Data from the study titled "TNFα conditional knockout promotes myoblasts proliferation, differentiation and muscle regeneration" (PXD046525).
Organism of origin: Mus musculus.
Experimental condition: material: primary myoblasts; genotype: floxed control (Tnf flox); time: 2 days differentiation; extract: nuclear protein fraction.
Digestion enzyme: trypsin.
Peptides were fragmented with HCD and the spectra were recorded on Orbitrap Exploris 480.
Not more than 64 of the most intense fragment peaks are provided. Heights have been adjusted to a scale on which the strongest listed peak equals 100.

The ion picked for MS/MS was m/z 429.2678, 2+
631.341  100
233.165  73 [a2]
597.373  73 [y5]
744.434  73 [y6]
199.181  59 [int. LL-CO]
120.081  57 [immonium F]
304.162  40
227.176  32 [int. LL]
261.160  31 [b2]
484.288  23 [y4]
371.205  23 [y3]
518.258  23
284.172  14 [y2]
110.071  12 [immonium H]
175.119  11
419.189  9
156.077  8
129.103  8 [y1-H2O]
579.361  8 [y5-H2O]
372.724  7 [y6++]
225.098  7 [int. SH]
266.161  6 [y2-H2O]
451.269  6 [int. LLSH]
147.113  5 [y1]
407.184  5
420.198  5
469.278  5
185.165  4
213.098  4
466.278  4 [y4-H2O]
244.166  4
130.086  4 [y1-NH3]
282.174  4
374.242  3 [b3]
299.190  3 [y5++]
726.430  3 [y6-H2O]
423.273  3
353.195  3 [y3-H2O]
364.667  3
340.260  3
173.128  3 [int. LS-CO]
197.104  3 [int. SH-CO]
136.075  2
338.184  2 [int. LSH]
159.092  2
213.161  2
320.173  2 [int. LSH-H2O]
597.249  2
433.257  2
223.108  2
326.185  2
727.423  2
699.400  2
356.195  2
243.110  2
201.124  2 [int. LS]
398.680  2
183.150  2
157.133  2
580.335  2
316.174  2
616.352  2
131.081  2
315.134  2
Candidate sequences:
  LFLLSHK (confidence 0.99)
PTMs: none; Elemental formula: C42H68N10O9; Calculated monoisotopic mass: 856.5171 Da; Intensity explained: 67%; Backbone bonds with an ion: 6 of 6; Organism: Mus musculus; Order taken from the database: none